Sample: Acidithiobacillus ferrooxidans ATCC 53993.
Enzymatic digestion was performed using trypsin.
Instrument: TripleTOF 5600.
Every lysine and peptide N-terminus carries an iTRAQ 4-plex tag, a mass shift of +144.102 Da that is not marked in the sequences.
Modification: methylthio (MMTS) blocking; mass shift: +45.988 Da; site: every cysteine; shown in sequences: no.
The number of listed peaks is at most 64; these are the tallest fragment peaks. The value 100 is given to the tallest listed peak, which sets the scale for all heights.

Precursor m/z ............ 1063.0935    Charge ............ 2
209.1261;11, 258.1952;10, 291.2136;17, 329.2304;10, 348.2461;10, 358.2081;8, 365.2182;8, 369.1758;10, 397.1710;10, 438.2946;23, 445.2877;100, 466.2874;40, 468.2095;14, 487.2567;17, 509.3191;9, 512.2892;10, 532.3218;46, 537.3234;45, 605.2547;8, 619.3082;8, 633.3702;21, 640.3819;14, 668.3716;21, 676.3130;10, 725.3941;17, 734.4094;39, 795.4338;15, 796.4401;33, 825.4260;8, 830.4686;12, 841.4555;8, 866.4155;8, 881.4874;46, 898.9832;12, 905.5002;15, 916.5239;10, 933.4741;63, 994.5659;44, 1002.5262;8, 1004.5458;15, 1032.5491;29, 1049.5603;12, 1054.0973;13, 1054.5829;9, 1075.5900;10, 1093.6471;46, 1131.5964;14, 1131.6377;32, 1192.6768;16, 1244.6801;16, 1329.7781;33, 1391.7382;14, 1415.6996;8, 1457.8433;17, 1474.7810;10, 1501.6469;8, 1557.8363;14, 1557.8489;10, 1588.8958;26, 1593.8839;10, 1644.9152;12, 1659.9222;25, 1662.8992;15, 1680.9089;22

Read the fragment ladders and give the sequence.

The neutral mass is 2124.172 Da for the 2+ precursor at m/z 1063.0935.

From the C-terminus, the y series, with water plus one proton (19.018) as its origin:
y1 291.2136: +272.1958 = K(+144.10)
y3 445.2877: +154.0741 = a gap that may be G + P (this step gives no order)
y4 532.3218: +87.0341 = S
y5 633.3702: +101.0484 = T
y6 734.4094: +101.0392 = T
y7 881.4874: +147.0780 = F
y8 994.5659: +113.0785 = L/I
y9 1093.6471: +99.0812 = V
y11 1329.7781: +236.1310 = a gap that may be H + V (this step gives no order)
y 1457.8433: +128.0652 = a gap that may be Q, or A + G (this step gives no order)
y 1659.9222: +202.0789 = a gap that may be A + M, or D + S, or T + T (this step gives no order)
Between the last y ion and the whole peptide (MH+): 465.26 = a gap, left open

b ladder, read from the N-terminal end, beginning with a proton (1.007):
b1 258.1952: +257.1879 = L/I with the terminal +144.10
b2 329.2304: +71.0352 = A
b3 466.2874: +137.0570 = H
b4 537.3234: +71.0360 = A
b5 668.3716: +131.0482 = M
b6 725.3941: +57.0225 = G
b7 796.4401: +71.0460 = A
b9 1032.5491: +236.1090 = a gap that may be H + V (this step gives no order)
b 1593.8839: +561.3348 = a gap, left open
b 1680.9089: +87.0250 = S
The whole peptide (MH+ - H2O) lies 426.26 above the last b ion, matching a gap, left open

That gives LAHAMGA{236.1090}VLFTTS{154.0741}K; these steps do not settle the rest. Mass does not tell L from I, so L stands for either.

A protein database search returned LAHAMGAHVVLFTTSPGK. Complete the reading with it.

236.1090 Da is HV, whose residues add up to 236.127.
154.0741 Da is PG, whose residues add up to 154.074.
Whole peptide: calculated 2124.176 Da, measured 2124.172.

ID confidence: 0.99
Ions assigned: y1 291.21, y3 445.29, y4 532.32, y5 633.37, y6 734.41, y7 881.49, y8 994.57, y9 1093.65, y11 1329.78, y13 1457.84, y15 1659.92, y15^2 830.47, y16^2 898.98, b1 258.20, b2 329.23, b3 466.29, b4 537.32, b5 668.37, b6 725.39, b7 796.44, b8 933.47, b9 1032.55, b10 1131.64, b14 1593.88, b15 1680.91, b15-H2O 1662.90, a3 438.29, precursor-H2O^2 1054.10, precursor-NH3^2 1054.58